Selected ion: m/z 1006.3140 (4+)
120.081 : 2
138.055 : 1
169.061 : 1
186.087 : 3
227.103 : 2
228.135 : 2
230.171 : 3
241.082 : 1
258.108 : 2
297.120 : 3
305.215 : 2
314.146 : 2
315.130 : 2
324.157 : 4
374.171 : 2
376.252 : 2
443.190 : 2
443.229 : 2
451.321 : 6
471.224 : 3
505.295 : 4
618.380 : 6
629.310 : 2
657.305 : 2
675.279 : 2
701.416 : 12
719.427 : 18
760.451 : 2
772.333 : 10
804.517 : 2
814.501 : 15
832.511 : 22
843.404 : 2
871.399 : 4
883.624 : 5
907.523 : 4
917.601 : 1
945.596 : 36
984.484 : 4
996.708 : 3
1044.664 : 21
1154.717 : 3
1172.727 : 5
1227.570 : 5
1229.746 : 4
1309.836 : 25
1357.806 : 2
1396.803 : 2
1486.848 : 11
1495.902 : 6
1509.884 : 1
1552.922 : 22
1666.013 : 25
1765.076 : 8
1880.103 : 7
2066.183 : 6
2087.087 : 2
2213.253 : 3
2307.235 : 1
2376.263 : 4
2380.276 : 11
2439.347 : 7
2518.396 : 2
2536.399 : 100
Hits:
1) [TMTpro]-AEITLLVQGQEPPEFWDVLGGEPSEIK[TMTpro]K[TMTpro] (prob. 0.99)
Modified residues: a TMTpro tag on the N-terminus, a TMTpro tag on K27 and a TMTpro tag on K28 | Formula: C166[13C]21H296N36[15N]6O54 | Theoretical neutral mass: 4021.2234 Da | Mass error: +0.9 ppm | Species: Rattus norvegicus | Precursor neutral mass: 4021.227 Da | Residues whose order the peaks leave open: P13-E14, G21-E22, P23-E25
Matched peaks: 120.081 imm. F, 186.087 internal-QG, 227.103 internal-EP, 228.135 internal-VQ, 258.108 internal-QE, 297.120 internal-GQE-18, 305.215 tag ion, 314.146 internal-QGQ, 315.130 internal-GQE, 324.157 internal-EPP, 374.171 internal-PEF, 376.252 b1, 443.190 internal-QGQE, 451.321 y1, 471.224 internal-PPEF, 505.295 b2, 618.380 b3, 657.305 internal-PPEFW, 675.279 internal-PEFWD, 701.416 b4-18, 719.427 b4, 772.333 internal-PPEFWD, 804.517 a5, 814.501 b5-18, 832.511 b5, 883.624 y2, 917.601 a6, 945.596 b6, 996.708 y3, 1044.664 b7, 1154.717 b8-18, 1172.727 b8, 1229.746 b9, 1309.836 y6, 1357.806 b10, 1486.848 b11, 1495.902 y8, 1552.922 y9, 1666.013 y10, 1765.076 y11, 1880.103 y12, 2066.183 y13, 2213.253 y14, 2439.347 y16, 2518.396 y17-18, 2536.399 y17

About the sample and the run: In terms of species, the sample is from Rattus norvegicus. Sample details: material: hippocampus; time: young adult (8 weeks old at start); tmt mix: ethanol gavage and water gavage rats; fraction: 3. The protein sample was treated with trypsin for digestion. Note that the instrument was Q Exactive HF.